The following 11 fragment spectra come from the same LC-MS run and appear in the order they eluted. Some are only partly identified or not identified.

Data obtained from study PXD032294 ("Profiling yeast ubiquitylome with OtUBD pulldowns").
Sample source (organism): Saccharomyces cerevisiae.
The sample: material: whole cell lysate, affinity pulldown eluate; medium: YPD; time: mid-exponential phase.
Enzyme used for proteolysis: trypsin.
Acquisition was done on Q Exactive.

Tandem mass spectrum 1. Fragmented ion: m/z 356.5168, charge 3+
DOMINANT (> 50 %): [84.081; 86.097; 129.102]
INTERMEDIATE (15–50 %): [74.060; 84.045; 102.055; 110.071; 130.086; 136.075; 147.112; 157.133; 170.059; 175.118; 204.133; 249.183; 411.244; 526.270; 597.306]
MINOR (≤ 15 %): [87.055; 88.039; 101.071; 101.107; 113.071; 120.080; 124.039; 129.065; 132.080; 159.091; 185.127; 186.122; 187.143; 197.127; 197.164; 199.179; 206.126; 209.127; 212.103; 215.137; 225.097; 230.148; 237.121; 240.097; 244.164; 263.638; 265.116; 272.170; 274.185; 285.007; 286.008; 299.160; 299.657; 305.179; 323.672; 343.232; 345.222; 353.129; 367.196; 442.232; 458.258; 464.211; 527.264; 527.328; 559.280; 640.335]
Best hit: KTLDENYGK 99%
Precursor mass error: -0.9 ppm; Intensity explained: 53%; From protein: Farnesyl pyrophosphate synthase (ERG20, P08524)
Annotated peaks:
* 147.112 = y1 +K
* 74.060 = y1(2+)
* 204.133 = y2 +G
* 367.196 = y3 +Y
* 230.148 = b2 +KT
* 343.232 = b3 +L
* 458.258 = b4 +D
* 129.102 = y1-18
* 130.086 = y1-17
* 186.122 = y2-18
* 464.211 = y4-17
* 101.107 = a1
* 84.045 = imm(E-18)
* 84.081 = imm(K-17)
* 86.097 = imm(L/I)
* 87.055 = imm(N)
* 88.039 = imm(D)
* 102.055 = imm(E)
* 136.075 = imm(Y)

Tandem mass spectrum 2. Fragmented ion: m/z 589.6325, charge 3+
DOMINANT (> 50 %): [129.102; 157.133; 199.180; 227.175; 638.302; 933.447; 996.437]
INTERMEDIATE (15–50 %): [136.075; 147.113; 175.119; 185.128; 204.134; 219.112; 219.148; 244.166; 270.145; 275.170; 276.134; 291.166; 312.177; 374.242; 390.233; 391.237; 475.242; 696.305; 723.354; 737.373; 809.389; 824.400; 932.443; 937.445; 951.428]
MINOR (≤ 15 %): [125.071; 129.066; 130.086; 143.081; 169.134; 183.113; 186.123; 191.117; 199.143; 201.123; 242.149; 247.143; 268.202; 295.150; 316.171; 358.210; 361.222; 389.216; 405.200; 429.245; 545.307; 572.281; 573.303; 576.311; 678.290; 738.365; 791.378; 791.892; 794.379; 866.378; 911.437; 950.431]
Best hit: ALKLDSNNSSVYYHR 99%
Precursor mass error: +0.5 ppm; Intensity explained: 29%; From protein: Mitochondrial import receptor subunit TOM70 (TOM70, P07213)
Annotated peaks:
* 175.119 = y1 +R
* 312.177 = y2 +H
* 475.242 = y3 +Y
* 638.302 = y4 +Y
* 737.373 = y5 +V
* 824.400 = y6 +S
* 911.437 = y7 +S
* 185.128 = b2 +AL
* 295.150 = y2-17
* 157.133 = a2
* 136.075 = imm(Y)

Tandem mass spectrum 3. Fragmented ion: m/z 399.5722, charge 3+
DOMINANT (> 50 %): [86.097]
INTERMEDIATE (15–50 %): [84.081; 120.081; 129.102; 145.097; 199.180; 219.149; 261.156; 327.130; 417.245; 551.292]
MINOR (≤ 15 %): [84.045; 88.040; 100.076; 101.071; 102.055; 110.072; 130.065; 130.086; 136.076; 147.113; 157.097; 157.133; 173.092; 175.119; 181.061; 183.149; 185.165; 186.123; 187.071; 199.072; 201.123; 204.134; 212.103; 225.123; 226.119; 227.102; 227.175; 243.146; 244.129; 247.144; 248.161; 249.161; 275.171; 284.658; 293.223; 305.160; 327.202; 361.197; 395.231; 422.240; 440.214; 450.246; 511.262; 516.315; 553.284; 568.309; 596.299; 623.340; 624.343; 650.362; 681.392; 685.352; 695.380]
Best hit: LKPNDLVGVNK 99%
Precursor mass error: +1.9 ppm; Intensity explained: 46%; From protein: 26S proteasome regulatory subunit 6A (RPT5, P33297)
Annotated peaks:
* 147.113 = y1 +K
* 261.156 = y2 +N
* 417.245 = y4 +GV
* 516.315 = y5 +V
* 568.309 = b5
* 284.658 = b5(2+)
* 681.392 = b6 +L
* 129.102 = y1-18
* 130.086 = y1-17
* 243.146 = y2-18
* 244.129 = y2-17
* 327.130 = internal PND
* 440.214 = internal PNDL
* 596.299 = internal PNDLVG
* 84.081 = imm(K-17)
* 86.097 = imm(L/I)
* 88.040 = imm(D)

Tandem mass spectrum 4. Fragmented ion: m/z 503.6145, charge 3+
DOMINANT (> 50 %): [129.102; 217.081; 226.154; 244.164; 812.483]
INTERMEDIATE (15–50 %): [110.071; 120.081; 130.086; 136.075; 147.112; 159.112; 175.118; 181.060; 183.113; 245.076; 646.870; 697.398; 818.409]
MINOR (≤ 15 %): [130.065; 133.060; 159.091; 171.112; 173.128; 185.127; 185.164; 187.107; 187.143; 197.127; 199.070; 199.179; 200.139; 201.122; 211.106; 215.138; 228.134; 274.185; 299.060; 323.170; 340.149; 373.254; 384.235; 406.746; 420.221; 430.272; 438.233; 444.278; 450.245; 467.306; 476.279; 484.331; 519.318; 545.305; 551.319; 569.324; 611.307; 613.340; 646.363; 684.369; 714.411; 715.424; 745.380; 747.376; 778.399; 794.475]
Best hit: DELNPKPASLSIPK 99%
Precursor mass error: -1.9 ppm; Intensity explained: 45%; From protein: ADP-ribosylation factor guanine nucleotide-exchange factor SEC7 (SEC7, P11075)
Annotated peaks:
* 147.112 = y1 +K
* 244.164 = y2 +P
* 444.278 = y4 +SI
* 715.424 = y7 +ASL
* 812.483 = y8 +P
* 406.746 = y8(2+)
* 519.318 = y10(2+) +PK
* 697.398 = y13(2+) +ELN
* 245.076 = b2 +DE
* 129.102 = y1-18
* 130.086 = y1-17
* 226.154 = y2-18
* 794.475 = y8-18
* 340.149 = b3-18
* 217.081 = a2
* 569.324 = internal PASLSI

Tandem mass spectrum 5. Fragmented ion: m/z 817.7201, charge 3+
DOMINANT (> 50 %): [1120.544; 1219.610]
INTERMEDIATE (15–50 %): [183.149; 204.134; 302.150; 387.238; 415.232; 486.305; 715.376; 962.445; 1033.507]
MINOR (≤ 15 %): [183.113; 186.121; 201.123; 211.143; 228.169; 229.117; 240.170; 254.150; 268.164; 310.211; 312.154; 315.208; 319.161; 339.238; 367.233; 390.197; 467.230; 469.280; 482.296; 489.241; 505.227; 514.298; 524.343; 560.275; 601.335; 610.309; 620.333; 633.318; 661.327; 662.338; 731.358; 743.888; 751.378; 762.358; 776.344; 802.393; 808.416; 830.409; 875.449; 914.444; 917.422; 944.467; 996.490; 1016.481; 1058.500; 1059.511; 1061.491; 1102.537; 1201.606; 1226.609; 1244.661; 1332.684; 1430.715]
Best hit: EVTVDGDKVATM(+15.99)QVWDTAGQER 90%
Precursor mass error: +0.0 ppm; Intensity explained: 17%; From protein: Ypt/Rab-type GTPase YPT7 (YPT7, P32939)
Annotated peaks:
* 489.241 = y4
* 560.275 = y5 +A
* 661.327 = y6 +T
* 776.344 = y7 +D
* 962.445 = y8 +W
* 1061.491 = y9 +V
* 229.117 = b2 +EV
* 917.422 = y16-17(2+)
* 312.154 = b3-18
* 996.490 = b10-18
* 201.123 = a2

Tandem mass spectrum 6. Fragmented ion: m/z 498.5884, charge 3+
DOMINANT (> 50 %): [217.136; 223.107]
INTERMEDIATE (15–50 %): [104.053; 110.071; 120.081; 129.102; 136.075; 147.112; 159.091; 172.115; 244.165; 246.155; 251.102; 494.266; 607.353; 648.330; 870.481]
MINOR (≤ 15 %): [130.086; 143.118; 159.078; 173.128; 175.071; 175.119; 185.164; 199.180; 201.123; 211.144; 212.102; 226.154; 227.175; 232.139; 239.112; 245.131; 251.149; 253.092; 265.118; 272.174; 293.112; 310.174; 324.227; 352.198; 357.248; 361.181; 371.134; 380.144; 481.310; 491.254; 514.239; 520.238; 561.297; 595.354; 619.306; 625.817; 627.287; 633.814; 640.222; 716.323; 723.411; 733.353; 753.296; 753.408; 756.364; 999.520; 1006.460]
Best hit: KDFEVNISSLDAR 90%
Precursor mass error: -5.9 ppm; Intensity explained: 15%; From protein: DNA-directed RNA polymerases I and III subunit RPAC1 (RPC40, P07703)
Annotated peaks:
* 175.119 = y1 +R
* 246.155 = y2 +A
* 361.181 = y3 +D
* 561.297 = y5 +SL
* 648.330 = y6 +S
* 625.817 = y11(2+)
* 520.238 = b4
* 619.306 = b5 +V
* 733.353 = b6 +N
* 716.323 = b6-17
* 120.081 = imm(F)
Likely also present: MISYEFQTHLPK (3+, m/z 498.59): y1 147.112, y2 244.165, b2 245.131, y3 357.248, y5 595.354, y6 723.411, y7 870.481, y8 999.520

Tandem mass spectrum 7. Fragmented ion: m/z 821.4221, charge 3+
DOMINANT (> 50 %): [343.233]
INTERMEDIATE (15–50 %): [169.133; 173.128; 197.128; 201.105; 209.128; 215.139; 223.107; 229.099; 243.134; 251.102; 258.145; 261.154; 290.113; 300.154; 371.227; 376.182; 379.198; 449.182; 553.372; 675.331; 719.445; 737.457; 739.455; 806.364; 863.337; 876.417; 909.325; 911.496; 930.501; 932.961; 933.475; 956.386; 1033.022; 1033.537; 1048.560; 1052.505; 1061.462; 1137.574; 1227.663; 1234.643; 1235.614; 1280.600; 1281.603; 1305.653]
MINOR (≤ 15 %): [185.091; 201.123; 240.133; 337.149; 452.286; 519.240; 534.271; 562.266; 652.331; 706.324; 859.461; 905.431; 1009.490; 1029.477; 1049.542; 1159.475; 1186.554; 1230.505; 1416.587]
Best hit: YSELEKEVEQPSLAYLVEHAK 60%
Annotated peaks:
* 859.461 = y7
* 930.501 = y8 +A
* 1227.663 = y11 +PSL
* 251.102 = b2 +YS
* 201.123 = y2-17
* 1033.537 = y18-17(2+)
* 223.107 = a2

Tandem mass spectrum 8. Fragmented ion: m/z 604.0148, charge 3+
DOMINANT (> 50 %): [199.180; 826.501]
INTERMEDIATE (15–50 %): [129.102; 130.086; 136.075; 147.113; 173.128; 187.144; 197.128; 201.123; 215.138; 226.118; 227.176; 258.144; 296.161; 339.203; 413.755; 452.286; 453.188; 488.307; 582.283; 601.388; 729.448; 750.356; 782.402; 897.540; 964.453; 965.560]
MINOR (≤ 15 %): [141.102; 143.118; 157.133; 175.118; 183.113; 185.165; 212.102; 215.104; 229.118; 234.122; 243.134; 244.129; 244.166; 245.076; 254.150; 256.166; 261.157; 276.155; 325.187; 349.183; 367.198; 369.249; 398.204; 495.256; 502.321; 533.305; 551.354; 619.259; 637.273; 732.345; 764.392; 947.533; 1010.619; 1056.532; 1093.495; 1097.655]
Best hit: ELAAQSLSLAPQILVEK 99%
Precursor mass error: -1.2 ppm; Intensity explained: 51%; From protein: Carbamoyl phosphate synthase arginine-specific large chain (CPA2, P03965)
Annotated peaks:
* 147.113 = y1 +K
* 276.155 = y2 +E
* 488.307 = y4 +LV
* 601.388 = y5 +I
* 729.448 = y6 +Q
* 826.501 = y7 +P
* 413.755 = y7(2+)
* 897.540 = y8 +A
* 1010.619 = y9 +L
* 1097.655 = y10 +S
* 243.134 = b2 +EL
* 129.102 = y1-18
* 130.086 = y1-17
* 258.144 = y2-18
* 296.161 = b3-18
* 367.198 = b4-18
* 495.256 = b5-18
* 582.283 = b6-18
* 782.402 = b8-18
* 215.138 = a2
* 256.166 = internal LAA
* 339.203 = internal PQI
* 452.286 = internal PQIL
* 551.354 = internal PQILV

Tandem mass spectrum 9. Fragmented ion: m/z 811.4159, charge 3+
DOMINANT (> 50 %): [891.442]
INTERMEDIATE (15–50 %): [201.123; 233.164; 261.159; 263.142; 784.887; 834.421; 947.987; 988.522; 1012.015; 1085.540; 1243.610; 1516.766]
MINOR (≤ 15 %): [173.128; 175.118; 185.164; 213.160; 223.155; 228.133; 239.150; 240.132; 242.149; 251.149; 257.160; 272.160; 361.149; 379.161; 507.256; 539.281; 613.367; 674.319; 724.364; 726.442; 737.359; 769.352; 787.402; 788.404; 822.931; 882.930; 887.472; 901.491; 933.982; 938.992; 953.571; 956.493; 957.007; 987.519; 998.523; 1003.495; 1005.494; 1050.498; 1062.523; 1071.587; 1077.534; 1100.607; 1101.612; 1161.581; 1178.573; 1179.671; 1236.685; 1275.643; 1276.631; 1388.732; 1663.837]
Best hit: YSQKPQLSSSHPIDVNLQFIM 90%
Precursor mass error: +2.2 ppm; Intensity explained: 53%; From protein: Metacaspase-1 (MCA1, Q08601)
Annotated peaks:
* 263.142 = y2 +IM
* 379.161 = b3 +YSQ
* 507.256 = b4 +K
* 1243.610 = b11
* 784.887 = b14(2+) +PID
* 834.421 = b15(2+) +V
* 891.442 = b16(2+) +N
* 947.987 = b17(2+) +L
* 1012.015 = b18(2+) +Q
* 1085.540 = b19(2+) +F
* 361.149 = b3-18
* 882.930 = b16-17(2+)
* 1003.495 = b18-17(2+)
* 173.128 = internal LS-28
* 201.123 = internal LS
* 228.133 = internal NL
* 233.164 = internal FI-28
* 242.149 = internal QL
* 257.160 = internal QK
* 261.159 = internal FI
* 539.281 = internal PIDVN

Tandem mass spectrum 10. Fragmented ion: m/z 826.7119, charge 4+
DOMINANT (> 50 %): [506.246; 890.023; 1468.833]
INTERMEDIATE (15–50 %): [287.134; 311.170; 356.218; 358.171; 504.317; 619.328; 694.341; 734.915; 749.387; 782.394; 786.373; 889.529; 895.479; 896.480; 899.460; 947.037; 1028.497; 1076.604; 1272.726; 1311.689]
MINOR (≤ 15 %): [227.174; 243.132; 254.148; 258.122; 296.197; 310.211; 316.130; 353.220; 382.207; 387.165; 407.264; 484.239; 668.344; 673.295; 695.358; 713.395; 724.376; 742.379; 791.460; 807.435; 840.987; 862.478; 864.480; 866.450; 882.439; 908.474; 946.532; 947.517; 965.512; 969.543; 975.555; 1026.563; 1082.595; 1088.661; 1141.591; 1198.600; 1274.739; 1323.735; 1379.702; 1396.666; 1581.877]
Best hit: SAQAWELIELLSANPVIPFHEIVNKPLFK 99%
Precursor mass error: +3.6 ppm; Intensity explained: 49%; From protein: Mitochondrial escape protein 2 (YME2, P32843)
Annotated peaks:
* 407.264 = y3 +LFK
* 504.317 = y4 +P
* 1468.833 = y12
* 734.915 = y12(2+)
* 791.460 = y13(2+) +I
* 840.987 = y14(2+) +V
* 889.529 = y15(2+) +P
* 946.532 = y16(2+) +N
* 287.134 = b3 +SAQ
* 358.171 = b4 +A
* 673.295 = b6 +WE
* 786.373 = b7 +L
* 899.460 = b8 +I
* 1028.497 = b9 +E
* 1141.591 = b10 +L
* 882.439 = b8-17
* 310.211 = internal PVI
* 311.170 = internal NPV
* 356.218 = internal ELI
* 382.207 = internal ANPV
* 387.165 = internal AWE
* 890.023 = y15(2+)+i

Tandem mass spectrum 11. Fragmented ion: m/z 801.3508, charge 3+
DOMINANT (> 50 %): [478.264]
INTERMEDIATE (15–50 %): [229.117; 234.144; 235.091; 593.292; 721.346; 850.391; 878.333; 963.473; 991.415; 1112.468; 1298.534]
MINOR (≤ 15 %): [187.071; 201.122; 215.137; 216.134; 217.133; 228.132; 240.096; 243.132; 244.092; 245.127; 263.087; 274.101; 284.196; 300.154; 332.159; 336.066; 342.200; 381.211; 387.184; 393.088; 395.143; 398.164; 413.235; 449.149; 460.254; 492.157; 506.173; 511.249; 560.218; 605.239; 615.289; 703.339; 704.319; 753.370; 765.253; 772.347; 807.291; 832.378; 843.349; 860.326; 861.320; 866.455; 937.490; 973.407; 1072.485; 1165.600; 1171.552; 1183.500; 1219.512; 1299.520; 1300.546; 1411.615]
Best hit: IC(+45.99)DQVSDAILDAC(+45.99)LEQDPFSK 99%
Precursor mass error: -0.2 ppm; Intensity explained: 81%; From protein: S-adenosylmethionine synthase 2 (SAM2, P19358)
Annotated peaks:
* 234.144 = y2 +SK
* 381.211 = y3 +F
* 478.264 = y4 +P
* 593.292 = y5 +D
* 721.346 = y6 +Q
* 850.391 = y7 +E
* 963.473 = y8 +L
* 1112.468 = y9 +C(+45.99)
* 1183.500 = y10 +A
* 1298.534 = y11 +D
* 1411.615 = y12 +L
* 263.087 = b2 +IC(+45.99)
* 506.173 = b4 +DQ
* 605.239 = b5 +V
* 807.291 = b7 +SD
* 878.333 = b8 +A
* 991.415 = b9 +I
* 216.134 = y2-18
* 460.254 = y4-18
* 703.339 = y6-18
* 704.319 = y6-17
* 832.378 = y7-18
* 860.326 = b8-18
* 973.407 = b9-18
* 235.091 = a2
* 187.071 = internal DA
* 201.122 = internal LD-28
* 215.137 = internal LE-28
* 217.133 = internal PF-28
* 228.132 = internal QV
* 229.117 = internal LD
* 243.132 = internal LE
* 244.092 = internal DQ
* 245.127 = internal PF
* 274.101 = internal SDA
* 300.154 = internal DAI
* 332.159 = internal PFS
* 336.066 = internal DAC(+45.99)
* 342.200 = internal ILD
* 387.184 = internal SDAI
* 393.088 = internal C(+45.99)DQ
* 413.235 = internal DAIL
* 449.149 = internal LDAC(+45.99)
* 492.157 = internal C(+45.99)DQV